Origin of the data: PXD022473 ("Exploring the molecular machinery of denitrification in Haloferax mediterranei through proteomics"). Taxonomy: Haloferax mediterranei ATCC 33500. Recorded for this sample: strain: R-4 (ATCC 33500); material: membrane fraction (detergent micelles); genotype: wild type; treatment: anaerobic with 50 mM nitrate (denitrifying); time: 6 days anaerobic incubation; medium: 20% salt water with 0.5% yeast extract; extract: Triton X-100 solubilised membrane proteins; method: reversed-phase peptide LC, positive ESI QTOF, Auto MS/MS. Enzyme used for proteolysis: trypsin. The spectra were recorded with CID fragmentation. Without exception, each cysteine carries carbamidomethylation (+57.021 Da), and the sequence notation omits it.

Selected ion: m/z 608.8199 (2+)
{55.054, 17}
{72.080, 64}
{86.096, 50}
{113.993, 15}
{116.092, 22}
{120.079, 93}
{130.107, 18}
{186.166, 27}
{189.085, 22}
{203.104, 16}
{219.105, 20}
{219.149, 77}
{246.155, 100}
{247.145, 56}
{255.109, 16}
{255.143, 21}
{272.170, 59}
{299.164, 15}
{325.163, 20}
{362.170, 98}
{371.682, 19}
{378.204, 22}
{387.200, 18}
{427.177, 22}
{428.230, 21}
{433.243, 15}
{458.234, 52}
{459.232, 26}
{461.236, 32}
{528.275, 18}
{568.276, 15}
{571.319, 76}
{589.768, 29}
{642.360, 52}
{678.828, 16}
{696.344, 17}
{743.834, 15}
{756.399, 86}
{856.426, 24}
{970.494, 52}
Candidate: VFDVNALPDAR
Est. probability: 99%
Runners-up: none
Monoisotopic mass: 1215.6248 Da
Intensity explained: 62%
Stretches of unproven order: V1-F2, P8-D9, A10-R11
Marked peaks:
246.16 y2
458.23 y4
571.32 y5
642.36 y6
756.40 y7
970.49 y9
247.15 b2
362.17 b3
461.24 b4
219.15 a2
433.24 a4
72.08 immonium V
86.10 immonium L/I
120.08 immonium F